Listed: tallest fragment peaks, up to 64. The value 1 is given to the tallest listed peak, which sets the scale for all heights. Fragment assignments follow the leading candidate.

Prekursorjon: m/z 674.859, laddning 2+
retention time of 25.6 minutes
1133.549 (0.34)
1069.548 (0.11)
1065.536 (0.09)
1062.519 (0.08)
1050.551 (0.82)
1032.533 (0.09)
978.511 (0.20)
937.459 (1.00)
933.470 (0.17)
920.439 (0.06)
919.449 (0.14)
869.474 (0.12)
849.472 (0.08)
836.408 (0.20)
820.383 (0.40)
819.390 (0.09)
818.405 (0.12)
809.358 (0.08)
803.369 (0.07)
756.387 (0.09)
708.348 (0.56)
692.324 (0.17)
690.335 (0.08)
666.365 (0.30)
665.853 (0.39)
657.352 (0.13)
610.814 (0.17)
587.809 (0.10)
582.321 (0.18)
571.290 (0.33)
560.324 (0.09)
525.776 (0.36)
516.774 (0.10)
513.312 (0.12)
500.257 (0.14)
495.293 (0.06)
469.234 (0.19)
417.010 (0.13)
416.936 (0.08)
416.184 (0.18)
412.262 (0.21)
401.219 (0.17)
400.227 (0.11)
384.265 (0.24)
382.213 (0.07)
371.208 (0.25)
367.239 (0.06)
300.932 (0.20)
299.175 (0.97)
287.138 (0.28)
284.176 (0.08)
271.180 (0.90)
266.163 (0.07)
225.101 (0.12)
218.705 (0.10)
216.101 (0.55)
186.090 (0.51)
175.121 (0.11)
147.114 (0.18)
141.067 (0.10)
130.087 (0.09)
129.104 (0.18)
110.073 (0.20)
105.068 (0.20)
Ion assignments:
ion	m/z
y1	147.114
y2	284.176
y3	371.208
y4	500.257
y5	571.290
y6	708.348
y7	836.408
y8	937.459
y8²⁺	469.234
y9	1050.551
y9²⁺	525.776
y10²⁺	582.321
b3	186.090
b4	299.175
b5	412.262
b6	513.312
b9	849.472
b10	978.511
b11	1065.536
y1-H2O	129.104
y1-NH3	130.087
y2-H2O	266.163
y6-H2O	690.335
y7-H2O	818.405
y7-NH3	819.390
y8-H2O	919.449
y8-NH3	920.439
y9-H2O	1032.533
y9-H2O²⁺	516.774
b6-H2O	495.293
a4	271.180
a5	384.265
parent-H2O²⁺	665.853
int(SH)	225.101
Imm-H	110.073
Rank 1: GGAILTQHAESHK (0.99)
Theoretical neutral mass: 1347.6895 Da; Matched intensity: 66%; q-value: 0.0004; Residues the ladder does not order: G1-A3

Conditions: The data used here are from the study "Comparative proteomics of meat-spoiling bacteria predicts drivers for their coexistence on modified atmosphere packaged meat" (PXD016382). Recorded for this sample: material: bacterial cells; medium: meat simulation medium; time: exponential growth phase. Enzyme used for proteolysis: trypsin. For these measurements the instrument was Q Exactive HF-X and fragmentation was done by HCD.